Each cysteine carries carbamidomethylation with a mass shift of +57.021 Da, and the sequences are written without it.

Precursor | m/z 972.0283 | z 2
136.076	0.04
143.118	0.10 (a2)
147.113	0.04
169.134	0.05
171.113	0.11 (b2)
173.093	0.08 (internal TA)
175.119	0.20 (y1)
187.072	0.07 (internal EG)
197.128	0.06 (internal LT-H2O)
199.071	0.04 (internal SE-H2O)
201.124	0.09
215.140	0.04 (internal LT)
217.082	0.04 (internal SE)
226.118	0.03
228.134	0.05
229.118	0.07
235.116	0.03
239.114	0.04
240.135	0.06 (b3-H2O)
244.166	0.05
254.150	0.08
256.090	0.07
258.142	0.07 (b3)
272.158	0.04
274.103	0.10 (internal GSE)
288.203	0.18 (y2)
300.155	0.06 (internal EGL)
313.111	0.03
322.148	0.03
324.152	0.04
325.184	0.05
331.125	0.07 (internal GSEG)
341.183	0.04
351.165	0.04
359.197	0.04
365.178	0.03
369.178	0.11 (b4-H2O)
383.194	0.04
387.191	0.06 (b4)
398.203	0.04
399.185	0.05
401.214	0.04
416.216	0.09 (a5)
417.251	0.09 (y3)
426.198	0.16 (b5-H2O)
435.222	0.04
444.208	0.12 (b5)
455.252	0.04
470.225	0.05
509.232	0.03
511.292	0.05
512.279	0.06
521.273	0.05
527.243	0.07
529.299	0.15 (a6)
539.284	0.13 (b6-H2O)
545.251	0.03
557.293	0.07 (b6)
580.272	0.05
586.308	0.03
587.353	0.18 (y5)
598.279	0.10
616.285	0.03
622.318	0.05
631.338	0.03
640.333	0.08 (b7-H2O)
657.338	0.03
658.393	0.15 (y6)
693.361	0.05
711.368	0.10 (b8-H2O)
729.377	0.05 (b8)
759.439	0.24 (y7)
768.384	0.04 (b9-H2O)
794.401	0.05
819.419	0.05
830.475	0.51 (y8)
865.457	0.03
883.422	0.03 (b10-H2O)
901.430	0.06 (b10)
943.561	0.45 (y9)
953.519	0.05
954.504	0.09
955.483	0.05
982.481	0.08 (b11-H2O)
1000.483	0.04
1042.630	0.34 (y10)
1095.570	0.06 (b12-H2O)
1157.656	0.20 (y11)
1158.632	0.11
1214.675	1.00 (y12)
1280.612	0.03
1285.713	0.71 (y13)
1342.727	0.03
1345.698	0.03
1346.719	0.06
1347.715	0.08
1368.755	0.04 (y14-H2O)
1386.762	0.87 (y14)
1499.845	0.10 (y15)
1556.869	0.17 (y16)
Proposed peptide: LGSEGLTAGDVIATAGIELR, almost certain
Monoisotopic mass: 1942.0371 Da; Precursor mass error: +2.5 ppm; Cleavages seen: 17 of 19; Residues the ladder does not order: L1-G2, G16-I17

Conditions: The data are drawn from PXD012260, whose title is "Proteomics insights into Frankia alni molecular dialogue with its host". Sample origin: Frankia alni ACN14a. Sample details: strain: ACN14a. The proteins were cleaved with trypsin. MS/MS acquired on Q Exactive.